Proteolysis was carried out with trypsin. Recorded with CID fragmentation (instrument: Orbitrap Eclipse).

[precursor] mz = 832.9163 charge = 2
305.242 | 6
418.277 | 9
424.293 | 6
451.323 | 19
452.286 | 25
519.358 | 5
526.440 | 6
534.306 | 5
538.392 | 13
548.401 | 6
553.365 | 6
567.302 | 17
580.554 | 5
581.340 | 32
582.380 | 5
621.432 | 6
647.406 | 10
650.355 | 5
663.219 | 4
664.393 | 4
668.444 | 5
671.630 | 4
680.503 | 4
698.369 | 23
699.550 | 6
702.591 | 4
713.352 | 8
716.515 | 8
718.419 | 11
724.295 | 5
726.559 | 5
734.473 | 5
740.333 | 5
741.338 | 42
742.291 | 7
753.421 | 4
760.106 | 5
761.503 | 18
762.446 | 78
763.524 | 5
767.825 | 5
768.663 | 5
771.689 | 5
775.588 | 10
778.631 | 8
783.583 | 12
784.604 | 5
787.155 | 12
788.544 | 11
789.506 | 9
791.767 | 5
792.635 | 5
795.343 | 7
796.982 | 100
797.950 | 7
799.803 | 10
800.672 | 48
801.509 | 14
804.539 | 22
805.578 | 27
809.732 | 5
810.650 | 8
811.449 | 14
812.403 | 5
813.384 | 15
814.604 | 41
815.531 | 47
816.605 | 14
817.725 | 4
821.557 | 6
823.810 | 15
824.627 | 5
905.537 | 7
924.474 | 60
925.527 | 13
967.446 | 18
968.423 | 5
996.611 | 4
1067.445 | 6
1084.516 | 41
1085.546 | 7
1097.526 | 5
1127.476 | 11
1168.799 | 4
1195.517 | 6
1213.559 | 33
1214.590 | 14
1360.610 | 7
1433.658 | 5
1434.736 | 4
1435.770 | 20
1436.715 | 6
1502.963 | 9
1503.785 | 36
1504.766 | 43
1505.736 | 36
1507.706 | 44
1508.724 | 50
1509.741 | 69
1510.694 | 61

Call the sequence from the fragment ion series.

Taking the precursor at m/z 832.9163 with its charge of 2+, we get a neutral mass of 1663.818 Da.

y ladder (C-terminus first), start = water + proton (19.018):
y1 451.323: +432.305 = K(+304.21)
y3 698.369: +247.046 = a mass that would fit C(+57.02) + S
y5 924.474: +226.105 = a mass that would fit E + P
y6 1084.516: +160.042 = C(+57.02)
y7 1213.559: +129.043 = E
From: last y ion; to: whole peptide (MH+); difference: 451.27 = F with the terminal +304.21

The b ladder begins at 1.007 (a proton) and is read from the N-terminus:
b1 452.286: +451.279 = F with the terminal +304.21
b2 581.340: +129.054 = E
b 967.446: +386.106 = residues left unassigned
b 1127.476: +160.030 = C(+57.02)
Last b ion to MH+ minus water: 519.34 = a mass that would fit K(+304.21) + S

Between the cleavages of b 1127.476 and y 451.323, by the precursor mass: 87.03 = S

These steps get as far as [+304.2071]-FEC[+57.0215](226.105 Da)C[+57.0215]SK[+304.2071], leaving the gaps open.

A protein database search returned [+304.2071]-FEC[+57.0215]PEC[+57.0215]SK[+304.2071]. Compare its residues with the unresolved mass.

The gap of 226.105 is PE, calculated 226.095.
Its calculated mass is 1663.820 Da, and the precursor gives 1663.818.

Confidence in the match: 99%
Peak labels:
424.293 a1
451.323 y1
452.286 b1
581.340 b2
698.369 y3
713.352 a3
741.338 b3
924.474 y5
967.446 b5
1067.445 y6-17
1084.516 y6
1127.476 b6
1195.517 y7-18
1213.559 y7